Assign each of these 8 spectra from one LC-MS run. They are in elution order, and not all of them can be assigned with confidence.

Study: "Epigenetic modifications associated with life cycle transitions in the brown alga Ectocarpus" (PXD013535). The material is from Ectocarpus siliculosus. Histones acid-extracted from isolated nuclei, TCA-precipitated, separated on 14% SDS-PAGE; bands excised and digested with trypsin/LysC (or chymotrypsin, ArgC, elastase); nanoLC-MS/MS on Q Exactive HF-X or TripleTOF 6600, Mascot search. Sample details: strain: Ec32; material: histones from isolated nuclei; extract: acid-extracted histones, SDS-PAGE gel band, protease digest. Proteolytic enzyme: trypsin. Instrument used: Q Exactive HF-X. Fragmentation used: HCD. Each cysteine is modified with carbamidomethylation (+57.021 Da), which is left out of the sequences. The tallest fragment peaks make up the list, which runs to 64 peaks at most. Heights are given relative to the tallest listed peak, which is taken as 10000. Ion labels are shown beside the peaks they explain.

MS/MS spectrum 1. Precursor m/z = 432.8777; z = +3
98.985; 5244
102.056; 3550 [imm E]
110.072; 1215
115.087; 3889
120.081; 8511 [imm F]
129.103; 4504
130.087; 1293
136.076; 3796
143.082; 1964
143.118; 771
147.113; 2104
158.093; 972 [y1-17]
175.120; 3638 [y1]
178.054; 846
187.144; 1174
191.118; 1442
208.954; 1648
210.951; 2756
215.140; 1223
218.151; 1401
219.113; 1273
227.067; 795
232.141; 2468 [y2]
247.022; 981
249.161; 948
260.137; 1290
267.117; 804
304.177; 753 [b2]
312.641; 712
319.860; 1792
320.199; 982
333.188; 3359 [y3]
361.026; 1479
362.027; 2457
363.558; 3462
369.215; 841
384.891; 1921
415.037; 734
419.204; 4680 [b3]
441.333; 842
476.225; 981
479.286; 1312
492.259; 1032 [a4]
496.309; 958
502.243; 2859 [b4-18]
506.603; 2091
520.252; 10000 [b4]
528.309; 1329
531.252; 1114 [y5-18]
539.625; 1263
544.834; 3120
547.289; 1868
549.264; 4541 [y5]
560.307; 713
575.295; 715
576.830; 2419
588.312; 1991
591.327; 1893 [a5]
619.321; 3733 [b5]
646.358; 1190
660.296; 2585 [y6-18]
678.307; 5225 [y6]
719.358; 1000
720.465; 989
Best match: RFDTVEDTTGR
Confidence in the match: very strong, 99%
Alternatives: none
Bond coverage: 8 of 10
Protein: Mannitol 1-phosphate dehydrogenase (MPDH1, D7FMJ8)
Measured neutral mass: 1295.611 Da

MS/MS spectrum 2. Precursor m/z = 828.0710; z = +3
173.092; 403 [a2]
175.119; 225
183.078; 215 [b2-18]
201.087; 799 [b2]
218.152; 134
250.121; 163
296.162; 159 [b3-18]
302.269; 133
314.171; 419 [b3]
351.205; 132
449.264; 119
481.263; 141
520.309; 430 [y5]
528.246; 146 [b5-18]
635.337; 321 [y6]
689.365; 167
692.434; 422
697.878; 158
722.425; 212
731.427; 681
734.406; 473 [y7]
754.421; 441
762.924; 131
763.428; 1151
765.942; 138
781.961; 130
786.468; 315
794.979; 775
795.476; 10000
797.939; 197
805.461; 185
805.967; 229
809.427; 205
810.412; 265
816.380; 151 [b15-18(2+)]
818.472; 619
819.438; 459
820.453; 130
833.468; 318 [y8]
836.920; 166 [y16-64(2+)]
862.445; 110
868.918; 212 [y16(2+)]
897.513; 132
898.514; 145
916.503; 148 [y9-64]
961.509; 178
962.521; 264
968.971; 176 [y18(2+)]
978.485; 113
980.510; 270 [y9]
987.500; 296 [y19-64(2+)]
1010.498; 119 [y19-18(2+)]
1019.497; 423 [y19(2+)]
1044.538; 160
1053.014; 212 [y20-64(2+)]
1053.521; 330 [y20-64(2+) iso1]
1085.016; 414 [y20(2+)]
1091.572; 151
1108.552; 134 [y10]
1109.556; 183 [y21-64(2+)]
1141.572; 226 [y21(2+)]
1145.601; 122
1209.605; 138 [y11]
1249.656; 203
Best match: EALMTTVHAM[+15.9949]TATQM[+15.9949]VVDGTSKK
Confidence in the match: very strong, 99%
Alternatives: none
Bond coverage: 12 of 22
Protein: Glyceraldehyde-3-phosphate dehydrogenase (GAP, D7FSU9)
Measured neutral mass: 2481.191 Da

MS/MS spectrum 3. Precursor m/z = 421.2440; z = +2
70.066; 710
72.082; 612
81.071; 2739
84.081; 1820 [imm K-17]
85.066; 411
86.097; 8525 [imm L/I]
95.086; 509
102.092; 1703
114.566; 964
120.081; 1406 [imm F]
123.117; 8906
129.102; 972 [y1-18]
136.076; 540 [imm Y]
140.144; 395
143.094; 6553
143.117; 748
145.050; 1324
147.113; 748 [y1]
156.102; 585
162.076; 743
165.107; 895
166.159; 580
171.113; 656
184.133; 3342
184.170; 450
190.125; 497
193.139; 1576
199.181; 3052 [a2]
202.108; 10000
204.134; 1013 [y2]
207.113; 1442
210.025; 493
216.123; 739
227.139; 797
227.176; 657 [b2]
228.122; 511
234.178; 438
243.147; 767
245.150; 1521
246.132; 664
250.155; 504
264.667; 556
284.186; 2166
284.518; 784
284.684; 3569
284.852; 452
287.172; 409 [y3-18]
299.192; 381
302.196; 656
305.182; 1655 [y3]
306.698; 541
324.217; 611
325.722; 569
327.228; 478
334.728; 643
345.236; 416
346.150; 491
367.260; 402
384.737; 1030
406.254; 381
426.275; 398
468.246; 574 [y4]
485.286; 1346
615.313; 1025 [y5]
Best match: ILFYTGK
Confidence in the match: very strong, 99%
Alternatives: none
Bond coverage: 5 of 6
Protein: Elongation factor G, mitochondrial (PEFG, D8LFY4)
Measured neutral mass: 840.473 Da

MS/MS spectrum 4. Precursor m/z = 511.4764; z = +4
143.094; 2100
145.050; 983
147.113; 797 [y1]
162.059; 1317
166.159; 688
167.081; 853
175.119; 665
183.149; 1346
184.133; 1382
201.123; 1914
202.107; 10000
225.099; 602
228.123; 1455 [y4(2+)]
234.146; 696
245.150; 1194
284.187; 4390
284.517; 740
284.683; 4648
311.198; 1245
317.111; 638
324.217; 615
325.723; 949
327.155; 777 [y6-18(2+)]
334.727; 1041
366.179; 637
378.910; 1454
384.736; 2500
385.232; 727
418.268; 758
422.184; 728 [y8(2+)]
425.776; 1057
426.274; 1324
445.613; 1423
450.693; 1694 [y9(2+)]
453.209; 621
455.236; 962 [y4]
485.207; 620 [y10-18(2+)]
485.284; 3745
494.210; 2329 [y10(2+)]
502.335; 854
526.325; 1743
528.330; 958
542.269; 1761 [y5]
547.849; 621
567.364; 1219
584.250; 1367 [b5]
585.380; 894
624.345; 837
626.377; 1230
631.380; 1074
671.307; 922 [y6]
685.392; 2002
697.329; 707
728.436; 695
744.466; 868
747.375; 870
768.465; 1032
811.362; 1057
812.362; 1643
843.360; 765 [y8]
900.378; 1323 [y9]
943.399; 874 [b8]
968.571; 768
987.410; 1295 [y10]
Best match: MDIHSPFDLSGGDESGNHK
Confidence in the match: very strong, 99%
Alternatives: none
Bond coverage: 9 of 18
Protein: Metacaspase (Esi_0024_0077, D8LJ59)
Measured neutral mass: 2041.876 Da

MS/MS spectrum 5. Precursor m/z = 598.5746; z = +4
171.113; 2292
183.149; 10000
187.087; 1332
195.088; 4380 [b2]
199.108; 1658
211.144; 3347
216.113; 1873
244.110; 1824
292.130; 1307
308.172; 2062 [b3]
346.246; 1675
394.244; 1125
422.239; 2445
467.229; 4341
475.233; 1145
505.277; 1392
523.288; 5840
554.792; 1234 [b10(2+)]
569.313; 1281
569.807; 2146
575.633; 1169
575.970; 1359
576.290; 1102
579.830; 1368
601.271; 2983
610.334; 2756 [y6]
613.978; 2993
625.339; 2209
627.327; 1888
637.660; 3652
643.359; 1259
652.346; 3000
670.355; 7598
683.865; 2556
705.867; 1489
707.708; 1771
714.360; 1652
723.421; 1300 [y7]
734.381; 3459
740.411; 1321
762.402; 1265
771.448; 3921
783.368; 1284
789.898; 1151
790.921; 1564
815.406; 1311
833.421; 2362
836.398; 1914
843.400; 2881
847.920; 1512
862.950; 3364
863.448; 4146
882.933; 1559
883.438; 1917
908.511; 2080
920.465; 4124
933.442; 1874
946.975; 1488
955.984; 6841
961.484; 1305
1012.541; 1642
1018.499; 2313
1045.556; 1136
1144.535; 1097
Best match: GHLLTVTRDDLVGQYIGHTAPK
Confidence in the match: weak, 60%
Alternatives: none
Measured neutral mass: 2390.269 Da
Another precursor seems to contribute: TPPAGVFYQGWSATPIANGSLGHDIHHPRGDAKK (6+, m/z 597.97): b2 199.108, y3 346.246, b6 523.288, b7 670.355, y7 771.448, b8 833.421, y8 908.511, b9 961.484, b10 1018.499

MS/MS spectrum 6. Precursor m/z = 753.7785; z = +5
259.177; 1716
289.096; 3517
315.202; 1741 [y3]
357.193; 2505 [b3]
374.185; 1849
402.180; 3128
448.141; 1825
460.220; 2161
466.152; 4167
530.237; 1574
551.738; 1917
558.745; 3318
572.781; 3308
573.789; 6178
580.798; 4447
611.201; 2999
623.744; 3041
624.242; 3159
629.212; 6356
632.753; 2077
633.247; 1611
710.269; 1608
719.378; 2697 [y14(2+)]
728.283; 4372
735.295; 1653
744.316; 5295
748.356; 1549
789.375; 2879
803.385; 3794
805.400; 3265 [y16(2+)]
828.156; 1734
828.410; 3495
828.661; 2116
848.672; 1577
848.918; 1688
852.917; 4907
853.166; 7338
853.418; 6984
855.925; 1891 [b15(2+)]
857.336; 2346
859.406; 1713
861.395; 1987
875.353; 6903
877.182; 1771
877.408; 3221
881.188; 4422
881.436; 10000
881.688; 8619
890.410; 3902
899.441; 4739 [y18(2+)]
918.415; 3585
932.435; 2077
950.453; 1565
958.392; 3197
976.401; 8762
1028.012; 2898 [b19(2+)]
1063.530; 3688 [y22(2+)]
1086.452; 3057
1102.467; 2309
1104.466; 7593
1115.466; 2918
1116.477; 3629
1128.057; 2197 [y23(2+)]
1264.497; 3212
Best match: GWIVQRPNTDTNKEAGTVSTGDYGRGDSAGLFVAPK
Confidence in the match: strong, 90%
Alternatives: none
Bond coverage: 9 of 35
Protein: PsbP C-terminal domain-containing protein (Esi_0368_0002, D8LLI1)
Measured neutral mass: 3763.856 Da

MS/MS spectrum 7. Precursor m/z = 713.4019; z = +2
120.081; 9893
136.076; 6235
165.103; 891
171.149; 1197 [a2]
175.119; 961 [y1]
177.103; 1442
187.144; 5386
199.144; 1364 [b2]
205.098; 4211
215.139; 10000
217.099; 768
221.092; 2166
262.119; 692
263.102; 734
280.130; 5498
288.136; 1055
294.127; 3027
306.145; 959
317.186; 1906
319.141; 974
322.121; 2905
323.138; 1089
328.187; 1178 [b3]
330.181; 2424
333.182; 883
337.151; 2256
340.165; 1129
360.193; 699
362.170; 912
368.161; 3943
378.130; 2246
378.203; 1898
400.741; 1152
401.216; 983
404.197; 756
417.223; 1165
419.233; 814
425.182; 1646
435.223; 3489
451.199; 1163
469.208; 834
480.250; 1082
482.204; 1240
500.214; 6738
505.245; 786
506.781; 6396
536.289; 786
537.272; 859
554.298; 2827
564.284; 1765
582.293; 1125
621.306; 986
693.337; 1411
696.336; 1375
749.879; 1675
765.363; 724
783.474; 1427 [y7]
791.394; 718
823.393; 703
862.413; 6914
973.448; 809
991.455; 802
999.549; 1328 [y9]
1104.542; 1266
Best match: VVEVSEPDIAIVR
Confidence in the match: strong, 90%
Alternatives: none
Bond coverage: 5 of 12
Protein: Heat shock protein 70 (Hsp, D7FKB7)
Measured neutral mass: 1424.789 Da

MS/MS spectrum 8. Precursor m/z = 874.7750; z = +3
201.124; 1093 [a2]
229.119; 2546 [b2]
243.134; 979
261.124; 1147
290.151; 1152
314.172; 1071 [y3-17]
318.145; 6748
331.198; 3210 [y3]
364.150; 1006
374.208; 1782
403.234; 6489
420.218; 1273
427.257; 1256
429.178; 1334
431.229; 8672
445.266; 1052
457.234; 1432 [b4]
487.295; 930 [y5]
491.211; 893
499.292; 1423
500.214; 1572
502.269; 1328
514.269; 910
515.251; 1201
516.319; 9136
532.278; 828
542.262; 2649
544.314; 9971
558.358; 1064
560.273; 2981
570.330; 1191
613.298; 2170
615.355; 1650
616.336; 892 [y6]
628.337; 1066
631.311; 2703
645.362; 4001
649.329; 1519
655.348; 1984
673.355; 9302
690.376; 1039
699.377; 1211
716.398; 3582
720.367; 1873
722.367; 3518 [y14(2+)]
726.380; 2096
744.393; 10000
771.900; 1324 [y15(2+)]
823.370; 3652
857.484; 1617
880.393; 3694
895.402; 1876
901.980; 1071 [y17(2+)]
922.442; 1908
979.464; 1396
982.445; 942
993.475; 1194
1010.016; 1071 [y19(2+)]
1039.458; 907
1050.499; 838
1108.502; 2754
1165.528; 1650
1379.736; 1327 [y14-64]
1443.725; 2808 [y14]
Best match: IDIDFSEFIVPGAAVM[+15.9949]REEGVPSK
Confidence in the match: strong, 90%
Alternatives: none
Bond coverage: 9 of 23
Protein: Light harvesting complex protein (LHCP49, D7G3A4)
Measured neutral mass: 2621.303 Da